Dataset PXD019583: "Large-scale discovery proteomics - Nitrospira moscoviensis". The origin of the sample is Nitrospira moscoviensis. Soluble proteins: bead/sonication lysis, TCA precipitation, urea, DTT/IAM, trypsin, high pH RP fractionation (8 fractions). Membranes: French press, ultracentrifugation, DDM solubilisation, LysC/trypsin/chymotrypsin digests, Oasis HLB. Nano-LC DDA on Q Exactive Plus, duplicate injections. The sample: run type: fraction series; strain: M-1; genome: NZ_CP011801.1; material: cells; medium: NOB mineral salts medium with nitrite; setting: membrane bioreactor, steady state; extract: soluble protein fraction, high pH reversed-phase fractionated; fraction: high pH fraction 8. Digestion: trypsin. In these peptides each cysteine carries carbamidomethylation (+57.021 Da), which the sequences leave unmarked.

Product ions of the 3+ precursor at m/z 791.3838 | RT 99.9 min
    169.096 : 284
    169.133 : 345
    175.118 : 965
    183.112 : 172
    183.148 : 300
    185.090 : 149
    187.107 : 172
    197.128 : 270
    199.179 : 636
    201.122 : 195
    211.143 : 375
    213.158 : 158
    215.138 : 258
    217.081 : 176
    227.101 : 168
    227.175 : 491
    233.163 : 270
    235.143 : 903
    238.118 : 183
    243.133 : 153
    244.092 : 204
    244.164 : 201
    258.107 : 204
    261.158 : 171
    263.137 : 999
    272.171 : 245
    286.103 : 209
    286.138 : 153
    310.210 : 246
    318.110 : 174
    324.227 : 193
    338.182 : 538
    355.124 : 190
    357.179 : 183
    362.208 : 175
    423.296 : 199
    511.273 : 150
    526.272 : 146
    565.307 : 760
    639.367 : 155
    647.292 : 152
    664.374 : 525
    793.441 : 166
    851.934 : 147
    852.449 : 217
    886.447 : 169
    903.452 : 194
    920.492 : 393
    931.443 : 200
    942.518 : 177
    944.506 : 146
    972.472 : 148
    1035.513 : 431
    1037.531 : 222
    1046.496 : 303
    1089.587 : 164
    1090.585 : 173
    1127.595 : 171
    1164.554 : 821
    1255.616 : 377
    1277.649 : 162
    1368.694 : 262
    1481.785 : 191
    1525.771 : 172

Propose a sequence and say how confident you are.
VYVSSEIMDAIEDQQVNIYR (confident)

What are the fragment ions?
  169.096 internal-VS-H2O
  175.118 y1
  187.107 internal-VS
  215.138 internal-EI-CO
  217.081 internal-SE
  235.143 a2
  243.133 internal-EI
  244.092 internal-DQ
  263.137 b2
  318.110 internal-MDA
  338.182 y2
  362.208 b3
  565.307 y4
  647.292 b6-H2O
  664.374 y5
  903.452 y7-NH3
  920.492 y7
  1035.513 y8
  1046.496 y18-H2O 2+
  1164.554 y9
  1277.649 y10

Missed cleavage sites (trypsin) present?
Missed sites: 0.

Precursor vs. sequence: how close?
The expected m/z is 791.3861, making the error -3.0 ppm.